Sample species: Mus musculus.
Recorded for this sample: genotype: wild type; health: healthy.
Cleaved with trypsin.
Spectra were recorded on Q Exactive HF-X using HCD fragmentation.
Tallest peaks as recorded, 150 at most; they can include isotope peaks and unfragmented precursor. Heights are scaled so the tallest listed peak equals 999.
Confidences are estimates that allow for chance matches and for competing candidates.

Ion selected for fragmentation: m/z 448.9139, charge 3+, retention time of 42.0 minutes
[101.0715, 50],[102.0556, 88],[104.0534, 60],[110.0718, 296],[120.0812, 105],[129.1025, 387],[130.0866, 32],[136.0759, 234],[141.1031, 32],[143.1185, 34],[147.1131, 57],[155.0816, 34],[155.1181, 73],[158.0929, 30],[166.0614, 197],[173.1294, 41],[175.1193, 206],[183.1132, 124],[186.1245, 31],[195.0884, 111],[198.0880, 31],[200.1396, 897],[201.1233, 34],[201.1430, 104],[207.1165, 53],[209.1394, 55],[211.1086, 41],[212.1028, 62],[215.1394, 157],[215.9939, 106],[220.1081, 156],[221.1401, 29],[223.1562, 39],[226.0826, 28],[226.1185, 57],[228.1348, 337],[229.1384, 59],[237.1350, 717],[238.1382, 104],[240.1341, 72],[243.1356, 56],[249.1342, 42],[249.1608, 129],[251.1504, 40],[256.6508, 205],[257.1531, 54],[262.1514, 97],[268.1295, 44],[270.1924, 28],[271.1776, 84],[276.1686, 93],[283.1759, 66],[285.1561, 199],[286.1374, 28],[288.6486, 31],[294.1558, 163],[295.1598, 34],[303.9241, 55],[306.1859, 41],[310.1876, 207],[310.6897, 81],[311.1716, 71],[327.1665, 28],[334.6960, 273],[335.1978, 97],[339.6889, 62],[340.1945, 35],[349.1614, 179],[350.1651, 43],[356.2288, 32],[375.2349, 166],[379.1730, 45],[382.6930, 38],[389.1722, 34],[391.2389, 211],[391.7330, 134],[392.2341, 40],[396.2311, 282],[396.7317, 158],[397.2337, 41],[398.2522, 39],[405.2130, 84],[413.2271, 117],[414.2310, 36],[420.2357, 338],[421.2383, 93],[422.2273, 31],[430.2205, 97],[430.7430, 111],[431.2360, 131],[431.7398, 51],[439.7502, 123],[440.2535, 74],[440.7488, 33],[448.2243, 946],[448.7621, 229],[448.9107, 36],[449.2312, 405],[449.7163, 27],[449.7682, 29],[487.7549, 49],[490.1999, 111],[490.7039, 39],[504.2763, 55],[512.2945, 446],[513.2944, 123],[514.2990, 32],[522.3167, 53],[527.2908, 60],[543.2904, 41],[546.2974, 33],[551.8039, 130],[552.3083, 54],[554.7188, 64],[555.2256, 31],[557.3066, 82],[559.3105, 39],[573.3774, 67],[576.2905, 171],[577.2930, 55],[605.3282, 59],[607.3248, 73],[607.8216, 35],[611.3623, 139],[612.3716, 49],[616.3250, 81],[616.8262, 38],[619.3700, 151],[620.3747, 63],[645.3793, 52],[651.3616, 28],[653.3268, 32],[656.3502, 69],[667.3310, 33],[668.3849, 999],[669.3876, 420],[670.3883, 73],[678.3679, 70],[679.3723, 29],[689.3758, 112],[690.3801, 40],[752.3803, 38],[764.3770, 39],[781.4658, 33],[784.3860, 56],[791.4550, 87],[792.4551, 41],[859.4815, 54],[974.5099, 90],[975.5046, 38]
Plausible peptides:
#1 IEKDGLLYHTR (confidence 0.99)
Elemental formula: C60H97N17O18; Monoisotopic mass: 1343.7197 Da; Precursor error: +0.1 ppm; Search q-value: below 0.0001; Source protein: Cadherin-17 (Cdh17, Q9R100); Precursor neutral mass: 1343.720 Da
Ions assigned:
E immonium: 102.0556
H immonium: 110.0718
Y immonium: 136.0759
y1-NH3: 158.0929
y1: 175.1193
y3++: 207.1165
a2: 215.1394
b2: 243.1356
y2: 276.1686
y4++: 288.6486
y3: 413.2271
y3 iso1: 414.2310
y8++: 487.7549
y9-NH3++: 543.2904
y9++: 551.8039
y9++ iso1: 552.3083
y4: 576.2905
y4 iso1: 577.2930
y10-H2O++: 607.3248
y10-H2O++ iso1: 607.8216
y10++: 616.3250
y10++ iso1: 616.8262
y5: 689.3758
y5 iso1: 690.3801
y7: 859.4815
y8: 974.5099
y8 iso1: 975.5046